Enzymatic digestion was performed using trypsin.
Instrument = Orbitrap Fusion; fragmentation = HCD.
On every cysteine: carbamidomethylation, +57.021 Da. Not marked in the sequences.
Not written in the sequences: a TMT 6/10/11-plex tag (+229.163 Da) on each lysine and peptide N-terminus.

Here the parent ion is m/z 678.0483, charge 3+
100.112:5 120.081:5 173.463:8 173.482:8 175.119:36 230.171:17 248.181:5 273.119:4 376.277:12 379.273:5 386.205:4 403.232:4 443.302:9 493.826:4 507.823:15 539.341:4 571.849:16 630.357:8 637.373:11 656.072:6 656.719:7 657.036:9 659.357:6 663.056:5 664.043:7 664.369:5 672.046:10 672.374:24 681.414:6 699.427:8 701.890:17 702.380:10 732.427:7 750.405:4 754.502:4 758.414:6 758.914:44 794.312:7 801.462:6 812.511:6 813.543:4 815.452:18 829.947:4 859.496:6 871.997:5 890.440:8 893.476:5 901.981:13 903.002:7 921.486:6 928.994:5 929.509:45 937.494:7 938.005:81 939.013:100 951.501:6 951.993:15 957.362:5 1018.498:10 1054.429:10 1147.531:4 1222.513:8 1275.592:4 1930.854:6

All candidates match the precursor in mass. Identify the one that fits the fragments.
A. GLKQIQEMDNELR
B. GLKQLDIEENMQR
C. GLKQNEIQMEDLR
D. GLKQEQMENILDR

Candidate D.

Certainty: 0.99
Annotated peaks:
b12^2+: 929.509
b9^2+: 758.914
y1: 175.119
precursor-NH3^3+: 672.374
b10^2+: 815.452
b8^2+: 701.890
cleaved tag: 230.171
b6^2+: 571.849
b5^2+: 507.823
b7^2+: 637.373
precursor-H2O^3+: 672.046
y8: 1018.498
b4^2+: 443.302
y5: 630.357
y7: 890.440
b3^2+: 379.273
b11^2+: 871.997
y10: 1275.592
y9: 1147.531
y3-NH3: 386.205
y3: 403.232
y2-NH3: 273.119
b9-NH3^2+: 750.405